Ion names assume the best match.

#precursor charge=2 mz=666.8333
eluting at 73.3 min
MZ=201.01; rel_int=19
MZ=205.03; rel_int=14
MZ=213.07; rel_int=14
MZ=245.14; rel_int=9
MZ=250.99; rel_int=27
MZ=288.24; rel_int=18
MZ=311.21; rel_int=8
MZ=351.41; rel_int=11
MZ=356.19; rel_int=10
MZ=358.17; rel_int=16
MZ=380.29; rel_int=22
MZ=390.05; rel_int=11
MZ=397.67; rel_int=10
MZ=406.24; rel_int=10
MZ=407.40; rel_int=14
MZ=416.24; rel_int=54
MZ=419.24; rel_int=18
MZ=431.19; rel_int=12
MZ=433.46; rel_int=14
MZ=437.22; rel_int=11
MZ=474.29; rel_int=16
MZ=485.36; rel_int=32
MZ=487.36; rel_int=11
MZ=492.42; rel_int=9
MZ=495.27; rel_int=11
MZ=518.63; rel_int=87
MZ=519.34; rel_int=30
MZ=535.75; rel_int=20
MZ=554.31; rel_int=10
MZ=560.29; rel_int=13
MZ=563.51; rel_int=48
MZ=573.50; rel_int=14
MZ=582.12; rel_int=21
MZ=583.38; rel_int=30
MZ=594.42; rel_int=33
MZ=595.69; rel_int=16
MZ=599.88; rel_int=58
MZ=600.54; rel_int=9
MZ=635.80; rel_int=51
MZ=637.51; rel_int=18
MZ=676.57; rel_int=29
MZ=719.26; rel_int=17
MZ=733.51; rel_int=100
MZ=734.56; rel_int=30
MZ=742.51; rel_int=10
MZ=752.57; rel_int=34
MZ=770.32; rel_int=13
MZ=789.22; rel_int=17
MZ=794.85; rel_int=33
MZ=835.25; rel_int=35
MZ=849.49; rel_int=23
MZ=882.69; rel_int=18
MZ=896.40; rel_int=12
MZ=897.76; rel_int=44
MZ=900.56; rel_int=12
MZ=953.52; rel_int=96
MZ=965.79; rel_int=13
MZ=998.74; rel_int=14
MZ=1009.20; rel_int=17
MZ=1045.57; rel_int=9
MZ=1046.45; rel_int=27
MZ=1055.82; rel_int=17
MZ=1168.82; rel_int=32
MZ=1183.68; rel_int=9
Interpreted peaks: 288.24 y2 +IR, 416.24 y3 +Q, 563.51 y4 +F, 676.57 y5 +L, 733.51 y6 +G, 896.40 y7 +Y, 953.52 y8 +G, 380.29 b3 +DYT, 437.22 b4 +G, 770.32 b7 +YGL, 1045.57 b9 +FQ, 419.24 b4-18, 250.99 a2, 734.56 y6+i
First choice: DYTGYGLFQIR
Probability: 99%
Alternative assignments: -
Precursor error: +0.8 ppm; Share of listed intensity explained: 32%; Cleavages seen: 7 of 10; Measured neutral mass: 1331.652 Da; Cleavage: one end was not made by the enzyme; Order not fixed by the main ion series: D1-T3, I10-R11

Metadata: organism=Sus scrofa domesticus. Conditions of this sample: strain: Pietrain; material: ejaculated spermatozoa; health: mature fertile; fraction: gel band 18; extract: SDS extraction, SDS-PAGE in-gel tryptic digest. Protein digestion was performed with trypsin. Fragment spectra were generated by CID and measured on LTQ Orbitrap Velos. MS2 resolution: low (0.5 m/z tolerance).